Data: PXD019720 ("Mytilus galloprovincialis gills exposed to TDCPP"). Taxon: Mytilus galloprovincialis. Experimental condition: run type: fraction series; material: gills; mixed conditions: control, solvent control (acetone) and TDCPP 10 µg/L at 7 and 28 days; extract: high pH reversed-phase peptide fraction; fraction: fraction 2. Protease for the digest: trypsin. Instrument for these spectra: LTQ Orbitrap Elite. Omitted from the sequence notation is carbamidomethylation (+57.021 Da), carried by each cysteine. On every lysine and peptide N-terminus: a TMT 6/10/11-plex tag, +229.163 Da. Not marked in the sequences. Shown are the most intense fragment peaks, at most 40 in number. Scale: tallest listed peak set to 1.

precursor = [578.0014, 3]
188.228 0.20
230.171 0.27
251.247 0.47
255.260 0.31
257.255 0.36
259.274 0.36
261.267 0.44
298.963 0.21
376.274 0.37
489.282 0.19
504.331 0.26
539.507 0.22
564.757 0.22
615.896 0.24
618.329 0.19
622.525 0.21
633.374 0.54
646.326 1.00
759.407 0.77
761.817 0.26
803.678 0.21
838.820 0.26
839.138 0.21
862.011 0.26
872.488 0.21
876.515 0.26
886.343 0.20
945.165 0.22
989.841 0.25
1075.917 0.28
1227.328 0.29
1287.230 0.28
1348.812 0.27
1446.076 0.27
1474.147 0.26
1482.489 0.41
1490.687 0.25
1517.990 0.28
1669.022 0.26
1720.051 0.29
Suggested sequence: ASEEILQVEQK (confidence 0.99)
Formula: C70[13C]8H132N16[15N]2O25
Theoretical neutral mass: 1730.9820 Da
Share of listed intensity explained: 31%
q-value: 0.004
Protein's organism: Mytilus galloprovincialis
Observed mass: 1730.982 Da
Identified fragments:
cleaved tag: 230.171
y1: 376.274
a3: 489.282
y2: 504.331
a4: 618.329
y3: 633.374
b4: 646.326
b5: 759.407
b6: 872.488